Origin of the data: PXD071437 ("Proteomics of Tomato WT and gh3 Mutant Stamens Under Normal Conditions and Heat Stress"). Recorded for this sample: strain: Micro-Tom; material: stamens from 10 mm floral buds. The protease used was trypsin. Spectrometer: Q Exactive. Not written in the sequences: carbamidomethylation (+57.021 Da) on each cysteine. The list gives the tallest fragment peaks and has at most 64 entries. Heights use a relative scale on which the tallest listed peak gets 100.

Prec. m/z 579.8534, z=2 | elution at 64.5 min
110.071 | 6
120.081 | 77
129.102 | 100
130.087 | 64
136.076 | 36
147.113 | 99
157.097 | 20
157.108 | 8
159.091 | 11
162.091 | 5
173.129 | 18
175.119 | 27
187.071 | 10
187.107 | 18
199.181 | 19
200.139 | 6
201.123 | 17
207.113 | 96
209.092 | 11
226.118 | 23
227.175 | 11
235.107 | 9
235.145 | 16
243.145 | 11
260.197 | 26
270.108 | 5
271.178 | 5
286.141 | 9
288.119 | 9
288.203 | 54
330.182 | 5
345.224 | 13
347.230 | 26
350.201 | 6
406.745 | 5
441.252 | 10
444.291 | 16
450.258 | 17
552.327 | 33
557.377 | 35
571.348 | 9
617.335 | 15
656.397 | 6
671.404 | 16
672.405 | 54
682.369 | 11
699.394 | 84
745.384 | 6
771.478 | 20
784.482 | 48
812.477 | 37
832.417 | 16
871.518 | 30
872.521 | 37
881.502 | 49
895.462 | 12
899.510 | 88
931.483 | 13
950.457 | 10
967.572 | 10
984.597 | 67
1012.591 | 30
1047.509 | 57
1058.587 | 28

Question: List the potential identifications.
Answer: RPQGLFISLK (99%)

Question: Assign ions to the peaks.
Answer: 120.081: imm F, 129.102: y1-H2O, 130.087: y1-NH3, 147.113: y1, 173.129: internal IS-CO, 201.123: internal IS, 226.118: internal PQ, 260.197: y2, 347.230: y3, 350.201: b6++, 406.745: b7++, 441.252: b8-H2O++, 450.258: b8++, 552.327: b5, 671.404: a6, 682.369: b6-NH3, 699.394: b6, 784.482: a7, 812.477: b7, 871.518: a8, 881.502: b8-H2O, 899.510: b8, 984.597: y9-H2O, 1012.591: b9

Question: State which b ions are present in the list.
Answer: b5, b6, b7, b8 and b9.

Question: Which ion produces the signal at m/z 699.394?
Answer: The peak at m/z 699.394 is b6: the first 6 residues (RPQGLF), charge 1+.

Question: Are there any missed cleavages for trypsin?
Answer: No missed cleavages.

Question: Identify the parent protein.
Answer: Malic enzyme (A0A3Q7FX22), residues 1631 to 1640; it is shared, with other genes numbering 3.